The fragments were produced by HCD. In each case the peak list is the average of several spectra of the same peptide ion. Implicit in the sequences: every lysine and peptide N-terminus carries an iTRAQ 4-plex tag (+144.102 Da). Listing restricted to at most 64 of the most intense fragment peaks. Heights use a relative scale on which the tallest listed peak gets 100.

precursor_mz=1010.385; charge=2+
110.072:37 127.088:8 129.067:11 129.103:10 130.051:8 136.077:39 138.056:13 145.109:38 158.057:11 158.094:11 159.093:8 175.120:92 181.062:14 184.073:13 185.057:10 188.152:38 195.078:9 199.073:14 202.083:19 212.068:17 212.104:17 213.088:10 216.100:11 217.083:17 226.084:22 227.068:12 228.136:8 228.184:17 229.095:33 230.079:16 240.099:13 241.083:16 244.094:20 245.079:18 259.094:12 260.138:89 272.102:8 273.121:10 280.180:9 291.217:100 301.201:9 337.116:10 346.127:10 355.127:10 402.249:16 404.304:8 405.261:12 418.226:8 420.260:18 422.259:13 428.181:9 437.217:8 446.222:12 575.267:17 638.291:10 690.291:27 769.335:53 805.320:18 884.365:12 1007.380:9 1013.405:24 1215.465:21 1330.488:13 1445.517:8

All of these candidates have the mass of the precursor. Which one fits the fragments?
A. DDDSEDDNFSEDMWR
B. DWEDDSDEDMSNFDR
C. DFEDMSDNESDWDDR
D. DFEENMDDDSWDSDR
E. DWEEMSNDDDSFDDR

It's B: DWEDDSDEDMSNFDR.

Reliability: 99%
Matched peaks: 145.109 -> intact tag, 158.094 -> y1-NH3, 159.093 -> imm W, 175.120 -> y1, 260.138 -> b1, 273.121 -> y2-NH3, 418.226 -> a2, 437.217 -> y3, 446.222 -> b2, 575.267 -> b3, 638.291 -> y5, 690.291 -> b4, 769.335 -> y6, 805.320 -> b5, 884.365 -> y7, 1007.380 -> b7, 1013.405 -> y8, 1215.465 -> y10, 1330.488 -> y11, 1445.517 -> y12